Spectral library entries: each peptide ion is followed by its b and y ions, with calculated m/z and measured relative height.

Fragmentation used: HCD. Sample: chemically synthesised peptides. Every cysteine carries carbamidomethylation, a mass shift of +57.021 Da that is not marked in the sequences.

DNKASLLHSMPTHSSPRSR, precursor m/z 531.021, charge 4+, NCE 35
[
    175.119:554 (y1)
    230.077:138 (b2)
    258.156:20 (y4^2)
    262.151:40 (y2)
    315.166:14 (b6^2)
    342.181:48 (y9^3)
    345.188:37 (y6^2)
    358.172:42 (b3)
    413.718:131 (y7^2)
    429.209:79 (b4)
    440.238:66 (b8^2)
    460.558:240 (y12^3)
    464.241:92 (y8^2)
    483.754:69 (b9^2)
    512.768:1000 (y9^2)
    535.947:35 (y14^3)
    564.958:54 (y15^3)
    578.288:282 (y10^2)
    588.637:100 (y16^3)
    602.337:72 (y5)
    621.804:710 (y11^2)
    629.325:103 (b6)
    631.336:114 (y17^3)
    669.350:39 (y18^3)
    689.369:80 (y6)
    690.333:267 (y12^2)
    742.409:75 (b7)
    746.875:40 (y13^2)
]

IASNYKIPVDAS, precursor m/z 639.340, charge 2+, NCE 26
[
    106.050:164 (y1)
    177.087:458 (y2)
    185.128:1000 (b2)
    272.160:173 (b3)
    292.114:205 (y3)
    386.203:84 (b4)
    391.182:30 (y4)
    395.727:13 (b7^2)
    444.253:101 (b8^2)
    488.235:994 (y5)
    493.787:52 (b9^2)
    503.764:10 (y9^2)
    547.280:49 (y10^2)
    549.267:179 (b5)
    551.301:379 (b10^2)
    582.798:21 (y11^2)
    586.819:330 (b11^2)
    601.319:146 (y6)
    677.362:316 (b6)
    729.414:257 (y7)
    790.446:916 (b7)
    887.499:39 (b8)
    892.477:207 (y8)
    986.567:400 (b9)
    1006.520:148 (y9)
    1093.552:712 (y10)
    1101.594:298 (b10)
    1164.589:218 (y11)
    1172.631:51 (b11)
]

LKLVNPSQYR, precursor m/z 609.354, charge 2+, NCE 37
[
    175.119:154 (y1)
    242.186:353 (b2)
    325.666:34 (y5^2)
    338.182:41 (y2)
    355.270:239 (b3)
    454.339:50 (b4)
    466.241:37 (y3)
    552.812:85 (y9^2)
    553.273:44 (y4)
    568.382:15 (b5)
    650.326:761 (y5)
    764.369:771 (y6)
    863.437:821 (y7)
    976.521:1000 (y8)
    1104.616:24 (y9)
]

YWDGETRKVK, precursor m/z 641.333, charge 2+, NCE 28
[
    147.113:143 (y1)
    246.181:71 (y2)
    350.150:295 (b2)
    409.248:112 (y7^2)
    465.177:238 (b3)
    466.762:137 (y8^2)
    559.801:337 (y9^2)
    568.280:309 (b9^2)
    631.425:99 (y5)
    817.489:452 (y7)
    908.390:74 (b7)
    932.516:1000 (y8)
    1036.485:93 (b8)
    1118.595:69 (y9)
    1135.553:107 (b9)
]

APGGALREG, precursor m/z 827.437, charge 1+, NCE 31
[
    283.140:624 (b4)
    354.177:658 (b5)
    467.261:554 (b6)
    474.267:193 (y4)
    623.362:1000 (b7)
    659.347:803 (y7)
    752.405:497 (b8)
    756.400:269 (y8)
]

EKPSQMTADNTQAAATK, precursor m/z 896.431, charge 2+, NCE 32
[
    147.113:125 (y1)
    248.160:286 (y2)
    319.198:270 (y3)
    390.235:295 (y4)
    461.272:271 (y5)
    570.288:59 (b5)
    589.330:77 (y6)
    666.298:50 (b12^2)
    675.820:56 (y13^2)
    690.378:104 (y7)
    701.329:52 (b6)
    701.817:88 (b13^2)
    767.862:1000 (y15^2)
    804.421:264 (y8)
    831.909:142 (y16^2)
    919.448:310 (y9)
    990.485:455 (y10)
    1091.533:836 (y11)
    1222.573:536 (y12)
    1350.632:57 (y13)
    1437.664:275 (y14)
    1534.717:457 (y15)
]

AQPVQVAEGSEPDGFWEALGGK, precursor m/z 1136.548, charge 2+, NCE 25
[
    147.113:21 (y1)
    200.103:215 (b2)
    204.134:44 (y2)
    261.156:350 (y3)
    297.156:51 (b3)
    374.240:157 (y4)
    396.224:150 (b4)
    445.277:145 (y5)
    524.283:180 (b5)
    574.320:93 (y6)
    623.351:393 (b6)
    694.388:237 (b7)
    760.399:100 (y7)
    823.431:213 (b8)
    880.452:97 (b9)
    907.467:19 (y8)
    938.939:75 (y18^2)
    964.489:143 (y9)
    967.484:78 (b10)
    1037.000:1000 (y20^2)
    1079.516:99 (y10)
    1096.527:227 (b11)
    1176.568:766 (y11)
    1305.611:171 (y12)
    1308.607:31 (b13)
    1392.643:153 (y13)
    1449.664:458 (y14)
    1512.697:25 (b15)
    1578.707:220 (y15)
    1649.744:376 (y16)
    1748.813:128 (y17)
    1827.818:19 (b17)
    1876.871:81 (y18)
    1898.856:17 (b18)
    1975.940:17 (y19)
]

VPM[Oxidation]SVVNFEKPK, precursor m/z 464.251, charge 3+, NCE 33
[
    147.113:1000 (y1)
    197.128:114 (b2)
    244.166:459 (y2)
    324.689:60 (y5^2)
    372.261:112 (y3)
    381.711:38 (y6^2)
    431.196:312 (b4)
    501.303:169 (y4)
    524.295:66 (y9^2)
    530.264:256 (b5)
    597.813:72 (y10^2)
    629.333:63 (b6)
    646.339:127 (y11^2)
    648.372:278 (y5)
    743.376:70 (b7)
    762.414:193 (y6)
    861.483:44 (y7)
    1047.583:36 (y9)
]

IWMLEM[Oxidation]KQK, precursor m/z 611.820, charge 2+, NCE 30
[
    147.113:408 (y1)
    275.171:67 (y2)
    300.171:646 (b2)
    403.266:67 (y3)
    431.211:84 (b3)
    462.238:172 (y7^2)
    555.278:716 (y8^2)
    679.344:179 (y5)
    792.428:258 (y6)
    923.469:1000 (y7)
    1076.527:70 (b8)
    1109.548:77 (y8)
]

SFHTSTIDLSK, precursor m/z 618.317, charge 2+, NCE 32
[
    147.113:372 (y1)
    234.145:651 (y2)
    235.108:41 (b2)
    347.229:458 (y3)
    372.167:613 (b3)
    462.256:235 (y4)
    473.214:214 (b4)
    501.267:1000 (y9^2)
    560.246:41 (b5)
    574.801:50 (y10^2)
    575.340:86 (y5)
    661.294:69 (b6)
    676.388:119 (y6)
    763.420:554 (y7)
    774.378:47 (b7)
    864.467:966 (y8)
    889.405:349 (b8)
    1001.526:234 (y9)
    1089.521:28 (b10)
]

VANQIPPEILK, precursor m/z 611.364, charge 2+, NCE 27
[
    147.113:14 (y1)
    171.113:39 (b2)
    260.197:11 (y2)
    285.156:43 (b3)
    348.718:11 (y6^2)
    373.281:10 (y3)
    413.214:180 (b4)
    469.289:5 (y8^2)
    502.324:5 (y4)
    526.298:145 (b5)
    561.830:2 (y10^2)
    599.376:29 (y5)
    696.429:1000 (y6)
    809.513:167 (y7)
    937.572:32 (y8)
    962.531:3 (b9)
    1051.615:30 (y9)
    1075.615:2 (b10)
    1122.652:9 (y10)
]

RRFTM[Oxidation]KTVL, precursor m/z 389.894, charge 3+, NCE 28
[
    132.102:1000 (y1)
    157.108:41 (b2^2)
    231.170:190 (y2)
    304.178:83 (y5^2)
    354.684:33 (b5^2)
    418.732:625 (b6^2)
    469.255:539 (b7^2)
    518.790:897 (b8^2)
    708.361:34 (b5)
]